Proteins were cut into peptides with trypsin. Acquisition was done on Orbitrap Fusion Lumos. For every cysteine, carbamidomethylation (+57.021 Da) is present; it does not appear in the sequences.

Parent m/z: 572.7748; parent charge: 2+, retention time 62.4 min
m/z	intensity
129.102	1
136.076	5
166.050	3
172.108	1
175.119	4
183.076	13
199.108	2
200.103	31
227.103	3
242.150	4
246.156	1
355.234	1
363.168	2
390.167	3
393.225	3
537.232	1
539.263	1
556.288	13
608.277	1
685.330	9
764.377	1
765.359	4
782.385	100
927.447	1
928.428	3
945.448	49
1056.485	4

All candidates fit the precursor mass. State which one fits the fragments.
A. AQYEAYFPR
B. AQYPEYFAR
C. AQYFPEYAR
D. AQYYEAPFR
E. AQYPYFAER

The peptide is AQYPEYFAR (B). Matching the b and y ions to the spectrum gives 5 for A, 9 for B, 6 for C, 5 for D and 6 for E.

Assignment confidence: secure, 99%
Fragment ions:
Imm-Y 136.076
a2 172.108
y1 175.119
b2-NH3 183.076
int PE-CO 199.108
b2 200.103
int PE 227.103
y2 246.156
b3 363.168
int YPE 390.167
y3 393.225
int PEYF 537.232
y4-NH3 539.263
y4 556.288
y5 685.330
y6-H2O 764.377
y6-NH3 765.359
y6 782.385
y7-NH3 928.428
y7 945.448
y8-NH3 1056.485